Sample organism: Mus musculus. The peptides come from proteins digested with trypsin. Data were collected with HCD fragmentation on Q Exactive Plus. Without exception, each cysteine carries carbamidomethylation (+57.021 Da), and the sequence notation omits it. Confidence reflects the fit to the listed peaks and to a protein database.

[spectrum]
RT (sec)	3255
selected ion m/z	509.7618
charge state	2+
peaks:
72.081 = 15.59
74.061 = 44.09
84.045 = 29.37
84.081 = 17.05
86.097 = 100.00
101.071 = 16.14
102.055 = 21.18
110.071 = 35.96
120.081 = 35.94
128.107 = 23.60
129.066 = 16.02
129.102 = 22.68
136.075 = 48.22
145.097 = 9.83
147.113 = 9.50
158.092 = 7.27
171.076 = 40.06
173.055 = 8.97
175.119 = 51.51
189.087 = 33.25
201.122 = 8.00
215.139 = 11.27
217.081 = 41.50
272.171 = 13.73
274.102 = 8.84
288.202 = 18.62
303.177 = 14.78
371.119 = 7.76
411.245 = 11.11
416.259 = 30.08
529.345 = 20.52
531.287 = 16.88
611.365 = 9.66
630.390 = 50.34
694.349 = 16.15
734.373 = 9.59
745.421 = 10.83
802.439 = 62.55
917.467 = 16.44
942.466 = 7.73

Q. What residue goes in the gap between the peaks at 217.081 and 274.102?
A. The spacing of 57.021 matches glycine (G), whose residue mass is 57.021.

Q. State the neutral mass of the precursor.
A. By the relation M = (m/z − 1.00728) × 2, M is 1017.509 Da.

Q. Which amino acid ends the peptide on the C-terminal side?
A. Arginine, R.

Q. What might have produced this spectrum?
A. TDGDTLLQR
P(correct): 99%

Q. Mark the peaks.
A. a1 at 74.06 | Imm-Q-17 at 84.05 | Imm-L/I at 86.10 | Imm-Q at 101.07 | y1-17 at 158.09 | internal DG at 173.06 | y1 at 175.12 | a2 at 189.09 | internal TL at 215.14 | b2 at 217.08 | b3 at 274.10 | y2 at 303.18 | b4-18 at 371.12 | y3 at 416.26 | y4 at 529.35 | y5 at 630.39 | y6 at 745.42 | y7 at 802.44 | y8 at 917.47

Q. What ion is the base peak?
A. The signal at m/z 86.097 corresponds to Imm-L/I, namely the immonium ion of leucine or isoleucine.

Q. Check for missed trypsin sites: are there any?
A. None.

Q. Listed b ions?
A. b2 and b3.